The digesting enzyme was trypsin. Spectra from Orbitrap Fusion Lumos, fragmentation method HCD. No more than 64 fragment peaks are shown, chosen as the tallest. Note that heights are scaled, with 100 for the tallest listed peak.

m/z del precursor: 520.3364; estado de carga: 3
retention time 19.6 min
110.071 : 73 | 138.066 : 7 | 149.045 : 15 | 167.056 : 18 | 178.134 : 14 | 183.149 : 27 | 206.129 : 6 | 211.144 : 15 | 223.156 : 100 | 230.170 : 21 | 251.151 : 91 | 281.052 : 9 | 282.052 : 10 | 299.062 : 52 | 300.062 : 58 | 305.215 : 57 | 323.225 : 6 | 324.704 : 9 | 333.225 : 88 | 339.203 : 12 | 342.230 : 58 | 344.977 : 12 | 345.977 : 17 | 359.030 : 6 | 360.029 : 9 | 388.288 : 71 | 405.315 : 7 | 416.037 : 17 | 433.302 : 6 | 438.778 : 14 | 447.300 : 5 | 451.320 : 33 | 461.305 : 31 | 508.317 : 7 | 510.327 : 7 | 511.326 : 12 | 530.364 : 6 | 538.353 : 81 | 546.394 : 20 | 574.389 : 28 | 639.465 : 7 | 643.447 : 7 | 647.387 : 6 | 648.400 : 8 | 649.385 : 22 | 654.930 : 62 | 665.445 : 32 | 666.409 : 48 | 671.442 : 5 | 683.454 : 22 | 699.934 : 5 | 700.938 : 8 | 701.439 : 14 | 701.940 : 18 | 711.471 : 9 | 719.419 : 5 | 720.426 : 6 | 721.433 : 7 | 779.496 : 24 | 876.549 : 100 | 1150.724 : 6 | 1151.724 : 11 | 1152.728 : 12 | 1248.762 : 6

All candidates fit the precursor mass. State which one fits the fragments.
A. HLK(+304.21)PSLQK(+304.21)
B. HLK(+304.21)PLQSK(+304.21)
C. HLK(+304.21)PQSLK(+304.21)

B, peptide HLK(+304.21)PLQSK(+304.21). The b and y ions that match come to 9 for A, 13 for B and 9 for C.

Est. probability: 0.99
Annotated peaks: 110.071 immonium H, 183.149 int PL-CO, 211.144 int PL, 223.156 a2, 251.151 b2, 305.215 intact tag, 324.704 y3-H2O++, 333.225 b3-H2O++, 339.203 int PLQ, 342.230 b3++, 438.778 y5++, 447.300 b5++, 451.320 y1, 511.326 b6++, 530.364 int K(+304.21)P, 538.353 y2, 546.394 int LK(+304.21), 643.447 int LK(+304.21)P, 648.400 y3-H2O, 649.385 y3-NH3, 654.930 y6++, 665.445 b3-H2O, 666.409 y3, 683.454 b3, 711.471 y7++, 779.496 y4, 876.549 y5